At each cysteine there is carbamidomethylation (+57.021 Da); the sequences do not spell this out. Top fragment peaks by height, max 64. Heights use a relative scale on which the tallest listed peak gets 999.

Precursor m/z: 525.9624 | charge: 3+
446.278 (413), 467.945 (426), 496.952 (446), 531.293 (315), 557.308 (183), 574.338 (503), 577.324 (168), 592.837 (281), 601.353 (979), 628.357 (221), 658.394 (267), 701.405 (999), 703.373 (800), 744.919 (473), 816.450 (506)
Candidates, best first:
#1 SSSLKEKLEQTLGR (near certain)
Elemental formula: C66H118N20O24
Calculated mass: 1574.8628 Da
Precursor mass error: +1.6 ppm
Neutral mass: 1574.865 Da
Fragment ions: {"y4": 446.278, "y5": 574.338, "y6": 703.373, "y7": 816.450, "y10++": 601.353, "y12++": 701.405, "y13++": 744.919, "y13+++": 496.952, "y5-NH3": 557.308, "y10-NH3++": 592.837}

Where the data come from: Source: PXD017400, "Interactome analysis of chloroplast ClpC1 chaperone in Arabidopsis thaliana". The sample was sourced from Arabidopsis thaliana. Recorded for this sample: material: rosette leaf, StrepTactin affinity eluate. The enzyme used for digestion was trypsin. The mass spectrometer was Q Exactive.